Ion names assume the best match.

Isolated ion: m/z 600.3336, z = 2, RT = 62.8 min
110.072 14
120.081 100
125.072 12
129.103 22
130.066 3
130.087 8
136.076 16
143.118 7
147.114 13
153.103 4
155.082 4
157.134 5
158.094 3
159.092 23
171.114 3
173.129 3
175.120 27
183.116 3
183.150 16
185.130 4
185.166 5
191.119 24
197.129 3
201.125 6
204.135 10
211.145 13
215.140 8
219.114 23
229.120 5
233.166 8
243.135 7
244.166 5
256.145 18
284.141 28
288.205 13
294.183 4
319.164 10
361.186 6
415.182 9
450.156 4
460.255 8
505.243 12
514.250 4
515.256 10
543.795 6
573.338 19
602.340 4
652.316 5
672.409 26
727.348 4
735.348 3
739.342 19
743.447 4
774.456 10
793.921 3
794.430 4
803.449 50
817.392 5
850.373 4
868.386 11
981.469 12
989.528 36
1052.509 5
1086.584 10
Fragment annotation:
175.12 → y1 +R
361.19 → y3 +GE
460.26 → y4 +V
573.34 → y5 +L
672.41 → y6 +V
803.45 → y7 +M
989.53 → y8 +W
1086.58 → y9 +P
543.80 → y9^2
211.15 → b2 +IP
158.09 → y1-17
183.15 → a2
415.18 → PWM internal
514.25 → PWMV internal
159.09 → Imm-W
Plausible peptides:
#1 IPWMVLVGER (secure)
Modifications: none | Elemental formula: C56H90N14O13S | Monoisotopic mass: 1198.6533 Da | Mass error: -0.5 ppm | Explained intensity: 33% | Backbone bonds with an ion: 8 of 9 | Precursor neutral mass: 1198.653 Da | Order not shown by the fragments: G8-E9
Probable co-eluting peptide: FALESFWDGK, 2+, precursor 600.29. Ions: y1 147.11, y2 204.14, b2 219.11, y3 319.16, y4 505.24, y5 652.32, y6 739.34, y7 868.39, y8 981.47, y9 1052.51

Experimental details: Digestion enzyme: trypsin. Note that fragmentation was by HCD.